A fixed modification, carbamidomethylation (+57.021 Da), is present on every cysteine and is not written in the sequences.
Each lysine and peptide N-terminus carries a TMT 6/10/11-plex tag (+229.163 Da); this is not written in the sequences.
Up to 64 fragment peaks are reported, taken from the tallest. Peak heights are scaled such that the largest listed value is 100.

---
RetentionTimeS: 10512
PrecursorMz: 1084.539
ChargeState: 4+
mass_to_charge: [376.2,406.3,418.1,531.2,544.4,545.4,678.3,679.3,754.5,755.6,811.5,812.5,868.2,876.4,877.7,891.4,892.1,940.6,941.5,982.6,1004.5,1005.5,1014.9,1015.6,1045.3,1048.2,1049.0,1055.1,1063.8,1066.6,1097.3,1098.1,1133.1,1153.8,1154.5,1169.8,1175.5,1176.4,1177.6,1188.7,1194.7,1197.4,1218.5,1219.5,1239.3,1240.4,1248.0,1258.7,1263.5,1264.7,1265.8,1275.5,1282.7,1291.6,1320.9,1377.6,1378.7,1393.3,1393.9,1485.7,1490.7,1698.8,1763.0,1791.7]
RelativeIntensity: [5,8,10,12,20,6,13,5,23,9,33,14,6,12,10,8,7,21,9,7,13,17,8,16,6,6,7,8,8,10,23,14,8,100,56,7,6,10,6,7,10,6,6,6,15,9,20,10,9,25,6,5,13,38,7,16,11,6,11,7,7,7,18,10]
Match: YDVDLSLTTQDTEHDMVISTSPSGGSEADIEGPLPAK via the M+1 peak, 45%; or YDVDLSLTTQ[Deamidated]DTEHDMVISTSPSGGSEADIEGPLPAK, 30%
Deamidation and a 13C precursor both add about 1 Da.
Peak identities (best match): 376.2 -> y1 | 544.4 -> y3 | 754.5 -> y5 | 811.5 -> y6 | 406.3 -> y6^2 | 940.6 -> y7 | 877.7 -> y16^2 | 1014.9 -> y19^2 | 1377.6 -> y25^2 | 1485.7 -> y27^2 | 1097.3 -> b17^2 | 1153.8 -> b18^2 | 1197.4 -> b19^2 | 1248.0 -> b20^2 | 1291.6 -> b21^2 | 545.4 -> y3 iso1 | 755.6 -> y5 iso1 | 812.5 -> y6 iso1 | 941.5 -> y7 iso1

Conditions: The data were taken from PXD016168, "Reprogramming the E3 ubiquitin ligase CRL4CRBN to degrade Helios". Derived from Homo sapiens. Sample conditions: run type: fraction series; strain: Jurkat; material: cells; health: T-cell acute lymphoblastic leukemia cell line; time: 4 hours; tmt channels: vehicle (DMSO) x3, ALV1 1 µM, ALV2 1 µM; fraction: 3. Proteolysis: trypsin. For these measurements the instrument was Orbitrap Fusion Lumos and fragmentation was done by CID. The fragment scans are low resolution (about ±0.5 m/z).